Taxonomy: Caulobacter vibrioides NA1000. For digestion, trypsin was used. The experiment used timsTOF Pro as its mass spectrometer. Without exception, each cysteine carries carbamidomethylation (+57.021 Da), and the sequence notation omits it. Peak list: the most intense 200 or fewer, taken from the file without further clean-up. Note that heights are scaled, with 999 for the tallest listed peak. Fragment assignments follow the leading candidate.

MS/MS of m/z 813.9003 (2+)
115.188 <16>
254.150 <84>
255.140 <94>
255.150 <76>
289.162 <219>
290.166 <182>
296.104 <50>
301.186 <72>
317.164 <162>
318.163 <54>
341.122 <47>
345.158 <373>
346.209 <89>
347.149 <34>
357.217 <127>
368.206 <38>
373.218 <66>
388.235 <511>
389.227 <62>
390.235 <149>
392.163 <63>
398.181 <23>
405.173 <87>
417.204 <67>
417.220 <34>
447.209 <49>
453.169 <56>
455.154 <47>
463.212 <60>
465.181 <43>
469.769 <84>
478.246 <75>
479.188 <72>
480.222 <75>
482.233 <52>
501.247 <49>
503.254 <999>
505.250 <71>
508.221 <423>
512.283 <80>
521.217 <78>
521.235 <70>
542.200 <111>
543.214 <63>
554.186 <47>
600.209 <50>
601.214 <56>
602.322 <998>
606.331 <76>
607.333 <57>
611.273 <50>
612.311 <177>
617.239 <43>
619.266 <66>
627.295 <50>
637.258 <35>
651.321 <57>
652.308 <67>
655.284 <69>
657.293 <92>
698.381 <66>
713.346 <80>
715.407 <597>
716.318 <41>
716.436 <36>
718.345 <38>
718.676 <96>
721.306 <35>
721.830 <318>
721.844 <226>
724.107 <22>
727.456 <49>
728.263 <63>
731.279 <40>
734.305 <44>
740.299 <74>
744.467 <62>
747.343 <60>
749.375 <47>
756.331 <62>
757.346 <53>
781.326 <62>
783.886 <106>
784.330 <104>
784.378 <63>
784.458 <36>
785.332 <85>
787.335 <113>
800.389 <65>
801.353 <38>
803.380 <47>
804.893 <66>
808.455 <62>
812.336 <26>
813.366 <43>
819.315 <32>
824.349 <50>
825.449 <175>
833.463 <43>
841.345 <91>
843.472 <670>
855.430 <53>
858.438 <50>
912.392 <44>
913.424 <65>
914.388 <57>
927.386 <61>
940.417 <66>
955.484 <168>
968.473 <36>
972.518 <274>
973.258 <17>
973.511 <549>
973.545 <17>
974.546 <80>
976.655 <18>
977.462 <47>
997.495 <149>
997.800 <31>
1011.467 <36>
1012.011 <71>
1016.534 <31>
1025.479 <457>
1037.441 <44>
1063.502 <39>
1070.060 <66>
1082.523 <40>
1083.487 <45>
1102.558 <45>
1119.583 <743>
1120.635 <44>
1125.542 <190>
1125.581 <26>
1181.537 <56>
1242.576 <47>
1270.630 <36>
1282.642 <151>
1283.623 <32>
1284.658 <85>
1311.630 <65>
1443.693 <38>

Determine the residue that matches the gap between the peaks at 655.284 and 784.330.
Subtraction gives 129.046, which matches the residue mass of glutamate (E) (129.043).

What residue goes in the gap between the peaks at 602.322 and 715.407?
Delta = 113.085; match: leucine or isoleucine (L/I) (residue mass 113.084).

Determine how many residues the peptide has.
Residue count: 13.

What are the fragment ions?
289.162 -> y2 +NR | 388.235 -> y3 +V | 503.254 -> y4 +D | 602.322 -> y5 +V | 715.407 -> y6 +I | 843.472 -> y7 +Q | 972.518 -> y8 +E | 1119.583 -> y9 +F | 1282.642 -> y10 +Y | 721.844 -> y11^2 +C | 345.158 -> b3 +AIC | 508.221 -> b4 +Y | 655.284 -> b5 +F | 784.330 -> b6 +E | 912.392 -> b7 +Q | 1025.479 -> b8 +I | 698.381 -> y6-NH3 | 825.449 -> y7-H2O | 955.484 -> y8-NH3 | 478.246 -> y8-NH3^2 | 1102.558 -> y9-NH3 | 317.164 -> a3 | 627.295 -> a5 | 804.893 -> prec-H2O^2 | 600.209 -> internal CYFE | 785.332 -> b6 isotope

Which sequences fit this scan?
AICYFEQIVDVNR [confident, 99%]

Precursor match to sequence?
Calculation gives m/z 813.9009, hence an error of -0.7 ppm.

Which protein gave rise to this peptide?
Outer membrane protein assembly factor BamD (bamD, Q9A6U9), residues 122 to 134.